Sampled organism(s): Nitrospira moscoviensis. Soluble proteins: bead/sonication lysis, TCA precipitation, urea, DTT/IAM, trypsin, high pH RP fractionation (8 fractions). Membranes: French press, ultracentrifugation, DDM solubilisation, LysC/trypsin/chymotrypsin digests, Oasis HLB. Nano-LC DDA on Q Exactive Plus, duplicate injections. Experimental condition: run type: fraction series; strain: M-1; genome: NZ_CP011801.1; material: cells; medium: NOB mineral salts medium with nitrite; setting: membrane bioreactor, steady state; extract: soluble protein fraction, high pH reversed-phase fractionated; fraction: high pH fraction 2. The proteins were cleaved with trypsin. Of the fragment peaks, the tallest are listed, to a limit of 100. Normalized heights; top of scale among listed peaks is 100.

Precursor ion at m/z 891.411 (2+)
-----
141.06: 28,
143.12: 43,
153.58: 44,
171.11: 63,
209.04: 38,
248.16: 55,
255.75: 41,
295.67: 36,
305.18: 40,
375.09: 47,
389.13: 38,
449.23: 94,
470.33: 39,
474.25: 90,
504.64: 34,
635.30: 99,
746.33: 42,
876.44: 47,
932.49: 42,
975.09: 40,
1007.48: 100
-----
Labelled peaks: a2 at 143.12, b2 at 171.11, y3 at 305.18, int. ADSD at 389.13, y5 at 449.23, y7 at 635.30, y8-NH3 at 746.33, y9 at 876.44, y10 at 1007.48
Ranked matches:
  VADSDSTVMIQGESGTGK (confidence 0.90)
PTMs: none | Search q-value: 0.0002 | Species: Nitrospira moscoviensis | Neutral mass: 1780.807 Da | Order taken from the database: V1-A2, D3-V8, I10-Q11, G12-E13, S14-G15, T16-K18